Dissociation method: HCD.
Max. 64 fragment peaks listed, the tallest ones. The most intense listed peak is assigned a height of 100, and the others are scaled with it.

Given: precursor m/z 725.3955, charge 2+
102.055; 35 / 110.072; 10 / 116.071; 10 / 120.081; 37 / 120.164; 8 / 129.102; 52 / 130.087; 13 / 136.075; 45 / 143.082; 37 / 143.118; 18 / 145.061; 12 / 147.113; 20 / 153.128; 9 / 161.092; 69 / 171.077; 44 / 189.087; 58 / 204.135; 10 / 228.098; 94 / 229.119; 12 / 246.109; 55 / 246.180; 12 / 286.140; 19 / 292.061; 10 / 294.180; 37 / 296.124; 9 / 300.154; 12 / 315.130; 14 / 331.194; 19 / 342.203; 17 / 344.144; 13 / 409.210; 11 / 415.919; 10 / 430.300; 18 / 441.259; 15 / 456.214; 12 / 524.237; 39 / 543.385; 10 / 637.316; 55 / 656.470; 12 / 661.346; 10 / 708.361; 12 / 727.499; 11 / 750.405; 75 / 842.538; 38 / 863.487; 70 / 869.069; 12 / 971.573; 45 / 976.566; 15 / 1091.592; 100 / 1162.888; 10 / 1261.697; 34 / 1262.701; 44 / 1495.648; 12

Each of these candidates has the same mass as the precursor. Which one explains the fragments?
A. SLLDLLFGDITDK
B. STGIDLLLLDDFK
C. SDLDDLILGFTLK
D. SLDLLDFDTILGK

Candidate B: STGIDLLLLDDFK.

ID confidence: near certain
Fragment annotation: F immonium 120.081, y1-H2O 129.102, y1-NH3 130.087, y1 147.113, a2 161.092, b2-H2O 171.077, b2 189.087, b3-H2O 228.098, internal ID 229.119, b3 246.109, internal GID 286.140, y2 294.180, internal IDL 342.203, internal LDD 344.144, y3 409.210, b5-H2O 456.214, y4 524.237, y5 637.316, y6 750.405, y7 863.487, y8 976.566, y9 1091.592, y11 1261.697, y11 isotope 1262.701